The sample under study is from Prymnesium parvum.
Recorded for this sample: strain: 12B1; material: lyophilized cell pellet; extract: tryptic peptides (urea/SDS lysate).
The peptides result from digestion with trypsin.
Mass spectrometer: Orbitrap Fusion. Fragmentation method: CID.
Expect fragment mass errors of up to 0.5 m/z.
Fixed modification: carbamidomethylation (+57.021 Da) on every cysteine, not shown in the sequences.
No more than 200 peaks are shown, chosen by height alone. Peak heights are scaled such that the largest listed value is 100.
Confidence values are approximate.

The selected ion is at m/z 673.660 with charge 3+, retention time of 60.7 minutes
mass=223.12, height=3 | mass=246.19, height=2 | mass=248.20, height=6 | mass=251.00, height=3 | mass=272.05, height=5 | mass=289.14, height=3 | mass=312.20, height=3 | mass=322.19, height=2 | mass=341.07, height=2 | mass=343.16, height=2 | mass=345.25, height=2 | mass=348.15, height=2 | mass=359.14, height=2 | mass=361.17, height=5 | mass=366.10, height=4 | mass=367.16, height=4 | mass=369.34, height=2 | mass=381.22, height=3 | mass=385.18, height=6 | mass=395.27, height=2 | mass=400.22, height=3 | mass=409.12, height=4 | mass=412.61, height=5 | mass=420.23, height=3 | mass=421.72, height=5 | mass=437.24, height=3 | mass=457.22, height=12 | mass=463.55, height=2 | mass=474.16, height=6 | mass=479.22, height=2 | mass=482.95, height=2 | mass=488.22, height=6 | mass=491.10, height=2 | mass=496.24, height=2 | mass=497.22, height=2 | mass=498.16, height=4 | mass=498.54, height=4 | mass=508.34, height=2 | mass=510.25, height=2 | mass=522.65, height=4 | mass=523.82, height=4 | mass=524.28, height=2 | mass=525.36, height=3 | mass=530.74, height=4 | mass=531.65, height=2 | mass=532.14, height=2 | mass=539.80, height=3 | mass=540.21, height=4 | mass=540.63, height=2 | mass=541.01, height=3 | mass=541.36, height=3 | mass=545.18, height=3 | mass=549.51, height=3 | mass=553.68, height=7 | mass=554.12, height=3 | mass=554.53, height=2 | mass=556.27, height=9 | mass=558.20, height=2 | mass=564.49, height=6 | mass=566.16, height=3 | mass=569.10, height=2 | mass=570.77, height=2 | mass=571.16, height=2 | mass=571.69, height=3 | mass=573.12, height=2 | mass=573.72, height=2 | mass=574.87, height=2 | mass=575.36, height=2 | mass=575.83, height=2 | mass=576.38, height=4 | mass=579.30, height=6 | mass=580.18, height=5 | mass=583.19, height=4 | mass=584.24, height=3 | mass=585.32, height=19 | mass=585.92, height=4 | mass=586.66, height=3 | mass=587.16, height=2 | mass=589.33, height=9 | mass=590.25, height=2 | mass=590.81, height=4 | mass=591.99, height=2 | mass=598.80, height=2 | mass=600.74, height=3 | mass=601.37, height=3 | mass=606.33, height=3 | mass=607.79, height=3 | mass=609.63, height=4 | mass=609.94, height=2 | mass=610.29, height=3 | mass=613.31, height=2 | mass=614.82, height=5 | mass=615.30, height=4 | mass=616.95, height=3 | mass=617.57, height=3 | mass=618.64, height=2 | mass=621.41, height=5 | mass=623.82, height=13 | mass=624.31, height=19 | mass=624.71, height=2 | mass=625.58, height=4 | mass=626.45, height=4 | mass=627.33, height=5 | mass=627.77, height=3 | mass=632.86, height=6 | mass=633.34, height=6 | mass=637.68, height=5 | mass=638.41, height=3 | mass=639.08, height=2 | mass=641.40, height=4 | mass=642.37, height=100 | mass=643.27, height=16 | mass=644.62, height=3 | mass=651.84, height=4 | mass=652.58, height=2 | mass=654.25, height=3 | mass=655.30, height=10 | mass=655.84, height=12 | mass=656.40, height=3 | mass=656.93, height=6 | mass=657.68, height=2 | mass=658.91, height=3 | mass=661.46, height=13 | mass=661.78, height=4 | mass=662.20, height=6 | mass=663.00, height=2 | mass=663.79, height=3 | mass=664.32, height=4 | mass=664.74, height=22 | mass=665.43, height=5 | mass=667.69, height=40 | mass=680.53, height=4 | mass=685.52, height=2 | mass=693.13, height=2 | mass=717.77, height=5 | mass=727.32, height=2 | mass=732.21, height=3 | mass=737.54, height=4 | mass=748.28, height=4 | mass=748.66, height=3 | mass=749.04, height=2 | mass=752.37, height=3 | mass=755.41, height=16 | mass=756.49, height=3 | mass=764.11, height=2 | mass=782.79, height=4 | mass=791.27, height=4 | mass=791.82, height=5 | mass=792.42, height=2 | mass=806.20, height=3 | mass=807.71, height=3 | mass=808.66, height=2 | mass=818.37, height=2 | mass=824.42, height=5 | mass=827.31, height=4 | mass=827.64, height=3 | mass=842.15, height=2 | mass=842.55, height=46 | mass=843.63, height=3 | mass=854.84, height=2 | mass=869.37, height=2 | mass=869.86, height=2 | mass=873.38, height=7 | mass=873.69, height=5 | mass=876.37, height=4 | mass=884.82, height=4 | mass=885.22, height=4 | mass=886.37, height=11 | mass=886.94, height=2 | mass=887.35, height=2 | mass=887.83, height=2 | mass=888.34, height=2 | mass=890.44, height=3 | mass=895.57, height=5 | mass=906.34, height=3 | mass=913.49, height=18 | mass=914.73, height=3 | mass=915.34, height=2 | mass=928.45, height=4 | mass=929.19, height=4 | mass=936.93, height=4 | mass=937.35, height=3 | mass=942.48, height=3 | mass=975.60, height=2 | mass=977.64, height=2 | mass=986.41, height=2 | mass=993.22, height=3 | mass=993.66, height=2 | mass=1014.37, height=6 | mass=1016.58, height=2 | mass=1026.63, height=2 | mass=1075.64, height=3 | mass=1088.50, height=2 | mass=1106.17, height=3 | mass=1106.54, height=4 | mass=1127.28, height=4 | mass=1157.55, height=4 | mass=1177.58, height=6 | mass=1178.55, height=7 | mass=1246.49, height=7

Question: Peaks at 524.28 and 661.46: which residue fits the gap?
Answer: gap=137.18; residue=histidine (H); residue mass=137.06

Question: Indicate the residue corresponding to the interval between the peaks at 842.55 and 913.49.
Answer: The spacing of 70.94 matches alanine (A), whose residue mass is 71.04.

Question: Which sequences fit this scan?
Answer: YSDASHASSSLASLGSLHTK, probability 99%

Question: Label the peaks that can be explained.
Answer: 248.20 y2+, 366.10 b3+, 437.24 b4+, 457.22 y9++, 524.28 b5+, 585.32 y5+, 589.33 b12++, 623.82 b13-H2O++, 642.37 y6+, 661.46 b6+, 667.69 parent-H2O+++, 755.41 y7+, 756.49 y7+ isotope, 842.55 y8+, 843.63 y8+ isotope, 886.37 b18++, 906.34 b9+, 913.49 y9+, 1026.63 y10+, 1106.54 b11+, 1177.58 b12+

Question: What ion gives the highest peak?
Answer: m/z 642.37: y6+, the last 6 residues (GSLHTK), charge 1+.

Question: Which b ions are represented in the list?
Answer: b3, b4, b5, b6, b9, b11, b12 and b18.